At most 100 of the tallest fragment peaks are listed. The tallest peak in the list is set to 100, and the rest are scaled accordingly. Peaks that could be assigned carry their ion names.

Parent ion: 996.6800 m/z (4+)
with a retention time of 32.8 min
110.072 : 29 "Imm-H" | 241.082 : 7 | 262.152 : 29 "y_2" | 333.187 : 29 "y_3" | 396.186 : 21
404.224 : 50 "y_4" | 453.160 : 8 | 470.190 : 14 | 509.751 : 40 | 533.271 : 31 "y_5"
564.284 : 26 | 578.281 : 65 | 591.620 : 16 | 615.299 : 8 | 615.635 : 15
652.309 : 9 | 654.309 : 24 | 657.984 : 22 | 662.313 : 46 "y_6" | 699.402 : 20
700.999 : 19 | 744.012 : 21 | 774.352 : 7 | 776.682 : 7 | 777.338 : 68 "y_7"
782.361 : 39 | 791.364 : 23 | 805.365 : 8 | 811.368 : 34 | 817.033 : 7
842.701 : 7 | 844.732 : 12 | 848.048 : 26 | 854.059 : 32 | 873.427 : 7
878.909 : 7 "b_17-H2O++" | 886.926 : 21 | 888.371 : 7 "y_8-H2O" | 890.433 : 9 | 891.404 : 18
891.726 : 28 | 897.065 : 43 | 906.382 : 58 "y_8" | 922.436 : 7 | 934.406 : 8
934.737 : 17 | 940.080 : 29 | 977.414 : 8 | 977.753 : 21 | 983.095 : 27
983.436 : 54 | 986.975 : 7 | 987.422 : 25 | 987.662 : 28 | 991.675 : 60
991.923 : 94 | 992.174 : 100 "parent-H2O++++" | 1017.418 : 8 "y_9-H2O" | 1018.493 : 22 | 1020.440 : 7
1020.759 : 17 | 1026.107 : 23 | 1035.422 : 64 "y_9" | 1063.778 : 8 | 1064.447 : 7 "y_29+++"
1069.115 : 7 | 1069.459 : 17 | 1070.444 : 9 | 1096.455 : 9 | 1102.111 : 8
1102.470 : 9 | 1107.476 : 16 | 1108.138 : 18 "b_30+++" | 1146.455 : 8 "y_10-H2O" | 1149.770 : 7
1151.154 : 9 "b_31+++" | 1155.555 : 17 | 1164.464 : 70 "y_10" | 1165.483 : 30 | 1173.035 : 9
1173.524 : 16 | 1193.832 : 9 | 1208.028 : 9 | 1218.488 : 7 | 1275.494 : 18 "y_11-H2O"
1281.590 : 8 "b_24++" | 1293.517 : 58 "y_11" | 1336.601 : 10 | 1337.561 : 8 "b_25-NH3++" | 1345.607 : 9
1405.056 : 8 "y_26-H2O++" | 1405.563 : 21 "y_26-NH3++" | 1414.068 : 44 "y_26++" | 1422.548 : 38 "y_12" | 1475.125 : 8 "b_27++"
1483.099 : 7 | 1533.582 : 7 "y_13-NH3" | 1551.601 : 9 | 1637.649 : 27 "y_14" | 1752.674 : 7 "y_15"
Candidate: [Acetyl]-QGEDLAHVQHPTGAGPHAQEEDSQEEEEEDEEAASR
Confidence: 0.90
Modified residues: acetylation on the N-terminus
Formula: C160H239N49O71
Bonds covered: 15 of 35
Source protein: Transmembrane protein 51 (TMEM51, Q9NW97)
Protein's organism: Homo sapiens

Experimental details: Organism: Homo sapiens. Proteins were proteolysed with trypsin. Method used for fragmentation: HCD.